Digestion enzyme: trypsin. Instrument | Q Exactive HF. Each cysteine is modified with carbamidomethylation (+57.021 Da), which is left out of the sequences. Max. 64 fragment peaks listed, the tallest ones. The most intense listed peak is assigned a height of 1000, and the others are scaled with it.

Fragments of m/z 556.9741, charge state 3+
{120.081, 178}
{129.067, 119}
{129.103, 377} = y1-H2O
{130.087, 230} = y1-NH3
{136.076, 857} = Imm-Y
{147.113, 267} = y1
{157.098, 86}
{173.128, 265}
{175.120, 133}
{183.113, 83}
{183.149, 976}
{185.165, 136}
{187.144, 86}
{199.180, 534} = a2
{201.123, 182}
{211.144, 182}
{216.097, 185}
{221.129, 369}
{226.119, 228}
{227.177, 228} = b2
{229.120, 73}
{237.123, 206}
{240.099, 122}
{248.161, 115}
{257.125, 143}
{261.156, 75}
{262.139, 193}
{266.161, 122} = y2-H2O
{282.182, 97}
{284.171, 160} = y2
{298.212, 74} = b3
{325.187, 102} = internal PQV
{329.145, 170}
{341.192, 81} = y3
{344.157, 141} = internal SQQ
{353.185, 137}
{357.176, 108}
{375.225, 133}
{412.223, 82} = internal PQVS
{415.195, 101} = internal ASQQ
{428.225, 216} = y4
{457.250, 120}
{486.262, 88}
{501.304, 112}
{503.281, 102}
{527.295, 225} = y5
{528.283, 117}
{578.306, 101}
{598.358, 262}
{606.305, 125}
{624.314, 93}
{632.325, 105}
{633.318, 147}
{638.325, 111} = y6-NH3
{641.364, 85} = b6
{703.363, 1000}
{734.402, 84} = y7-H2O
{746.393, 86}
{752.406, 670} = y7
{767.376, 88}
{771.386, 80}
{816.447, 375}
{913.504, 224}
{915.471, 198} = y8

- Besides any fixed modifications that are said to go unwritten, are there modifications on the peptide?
  No, none to report.

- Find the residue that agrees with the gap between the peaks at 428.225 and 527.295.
  It works out to 99.070, which fits valine (V) (residue mass 99.068).

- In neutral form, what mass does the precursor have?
  1667.900 Da, the result of (m/z minus 1.00728) times 3.

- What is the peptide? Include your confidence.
  LLASQQIYPQVSGHK (high, 99%)

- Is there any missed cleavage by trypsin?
  The peptide contains none.

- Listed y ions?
  y1, y2, y3, y4, y5, y7 and y8.

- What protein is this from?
  Cell division protein ZapD (zapD, B4F0Z5, Proteus mirabilis), residues 208 to 222.